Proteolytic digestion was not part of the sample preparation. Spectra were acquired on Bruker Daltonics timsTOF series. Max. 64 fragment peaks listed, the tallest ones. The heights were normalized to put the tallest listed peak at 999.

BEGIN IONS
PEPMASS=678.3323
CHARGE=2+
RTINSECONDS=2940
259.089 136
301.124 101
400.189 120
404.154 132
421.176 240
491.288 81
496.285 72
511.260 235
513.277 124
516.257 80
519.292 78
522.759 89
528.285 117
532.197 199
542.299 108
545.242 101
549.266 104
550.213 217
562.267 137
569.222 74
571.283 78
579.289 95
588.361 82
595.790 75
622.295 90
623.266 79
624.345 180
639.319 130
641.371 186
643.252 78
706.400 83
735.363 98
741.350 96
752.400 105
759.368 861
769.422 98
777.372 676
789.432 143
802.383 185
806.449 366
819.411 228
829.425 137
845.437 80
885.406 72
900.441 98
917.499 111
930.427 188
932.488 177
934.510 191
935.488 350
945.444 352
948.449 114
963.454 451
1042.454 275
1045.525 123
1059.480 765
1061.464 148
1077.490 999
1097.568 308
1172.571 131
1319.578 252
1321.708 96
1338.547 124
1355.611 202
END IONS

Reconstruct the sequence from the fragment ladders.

Neutral precursor mass: 1354.650 Da, from m/z 678.3323 at charge 2+.

y series, read from the C-terminus, beginning at water plus a proton (19.018):
y? 579.289: +560.271 = a stretch that the mass alone does not identify
y? 806.449: +227.160 = possibly K + V (order not shown)
y? 934.510: +128.061 = Q
y? 1097.568: +163.058 = Y
Last y -> MH+ (whole peptide): 258.09 = a mass that would fit E + E

Stepping through the b ions from the N-terminus, beginning from a proton (1.007):
b2 259.089: +258.082 = a mass that would fit E + E
b4 550.213: +291.124 = possibly Q + Y (order not shown)
b6 777.372: +227.159 = possibly K + V (order not shown)
b7 963.454: +186.082 = W
b8 1077.490: +114.036 = N
Delta mass, final b ion to full peptide (MH+ minus water): 260.16 = possibly F + L/I (order not shown)

Combined: [258.082]YQ[227.159]WN[260.16]. These steps give only the mass of each gap.

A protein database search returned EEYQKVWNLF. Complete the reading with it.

258.082: EE, 258.085 by calculation
227.159: KV, 227.163 by calculation
260.16: LF, 260.152 by calculation
Whole peptide: calculated 1354.656 Da, measured 1354.650.

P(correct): 99%
Peak annotations:
259.089  b2
301.124  int(WN)
400.189  int(VWN)
513.277  int(VWNL)
519.292  int(YQKV)
528.285  int(KVWN)
532.197  b4-H2O
542.299  int(QKVW)
549.266  int(EYQK)
550.213  b4
562.267  y4-NH3
579.289  y4
595.790  b9^2
759.368  b6-H2O
777.372  b6
789.432  y6-NH3
806.449  y6
934.510  y7
945.444  b7-H2O
963.454  b7
1059.480  b8-H2O
1077.490  b8
1097.568  y8
1172.571  b9-H2O